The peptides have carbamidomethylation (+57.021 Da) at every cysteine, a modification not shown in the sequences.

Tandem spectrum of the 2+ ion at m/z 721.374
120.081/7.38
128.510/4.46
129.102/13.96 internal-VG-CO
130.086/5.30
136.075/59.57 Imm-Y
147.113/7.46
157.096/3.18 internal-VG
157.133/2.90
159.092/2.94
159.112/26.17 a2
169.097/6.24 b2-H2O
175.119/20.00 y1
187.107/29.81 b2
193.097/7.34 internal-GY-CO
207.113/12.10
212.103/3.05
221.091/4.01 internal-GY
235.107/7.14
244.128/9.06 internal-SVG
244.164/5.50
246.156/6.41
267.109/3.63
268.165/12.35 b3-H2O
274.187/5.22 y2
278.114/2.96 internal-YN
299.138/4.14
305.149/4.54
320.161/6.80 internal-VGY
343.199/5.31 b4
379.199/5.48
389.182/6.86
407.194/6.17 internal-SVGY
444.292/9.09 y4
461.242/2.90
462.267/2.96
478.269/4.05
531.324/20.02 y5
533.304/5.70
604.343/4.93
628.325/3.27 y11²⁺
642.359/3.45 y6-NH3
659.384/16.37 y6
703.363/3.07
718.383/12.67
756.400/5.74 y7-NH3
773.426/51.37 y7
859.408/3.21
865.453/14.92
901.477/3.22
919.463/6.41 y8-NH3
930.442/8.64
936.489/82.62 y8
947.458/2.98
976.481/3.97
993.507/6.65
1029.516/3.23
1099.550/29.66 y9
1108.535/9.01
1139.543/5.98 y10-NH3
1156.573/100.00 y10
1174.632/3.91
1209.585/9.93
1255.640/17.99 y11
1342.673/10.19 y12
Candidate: VSVGYYNQSGLVR [confident, 99%]
Theoretical neutral mass: 1440.7361 Da; Bonds covered: 11 of 12; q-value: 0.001; Precursor neutral mass: 1440.733 Da

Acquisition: Enzymatic digestion was performed using trypsin. Peptides were fragmented with HCD and the spectra were recorded on Q Exactive HF.